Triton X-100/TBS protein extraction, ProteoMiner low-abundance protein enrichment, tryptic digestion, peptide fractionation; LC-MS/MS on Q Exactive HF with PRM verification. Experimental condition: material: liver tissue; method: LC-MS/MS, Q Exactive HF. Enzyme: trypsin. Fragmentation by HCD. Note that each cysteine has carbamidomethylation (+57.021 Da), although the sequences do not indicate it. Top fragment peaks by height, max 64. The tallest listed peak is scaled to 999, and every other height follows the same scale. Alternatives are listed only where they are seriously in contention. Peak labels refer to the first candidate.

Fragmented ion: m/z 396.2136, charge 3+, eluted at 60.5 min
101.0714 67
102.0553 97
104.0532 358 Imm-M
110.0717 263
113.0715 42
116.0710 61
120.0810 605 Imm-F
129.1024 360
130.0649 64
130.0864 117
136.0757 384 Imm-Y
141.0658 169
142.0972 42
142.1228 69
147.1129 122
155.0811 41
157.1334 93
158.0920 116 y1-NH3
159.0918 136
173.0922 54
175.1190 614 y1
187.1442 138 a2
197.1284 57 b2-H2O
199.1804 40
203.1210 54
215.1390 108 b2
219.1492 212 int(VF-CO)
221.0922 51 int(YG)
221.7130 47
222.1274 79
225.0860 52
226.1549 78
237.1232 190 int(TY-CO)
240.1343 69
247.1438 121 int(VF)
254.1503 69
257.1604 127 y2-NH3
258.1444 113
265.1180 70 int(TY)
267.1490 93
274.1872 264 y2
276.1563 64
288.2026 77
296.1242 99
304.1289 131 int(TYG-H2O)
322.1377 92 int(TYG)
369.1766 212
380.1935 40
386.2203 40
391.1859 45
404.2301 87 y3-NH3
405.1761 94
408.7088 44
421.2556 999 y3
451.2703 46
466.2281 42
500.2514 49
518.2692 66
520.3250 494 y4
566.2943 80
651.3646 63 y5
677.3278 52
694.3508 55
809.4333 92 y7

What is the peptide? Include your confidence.
LTYGTMVFVR - high, 99%

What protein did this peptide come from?
Peroxisomal acyl-coenzyme A oxidase 1 (ACOX1, Q15067), residues 273 to 282.

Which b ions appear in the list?
b2.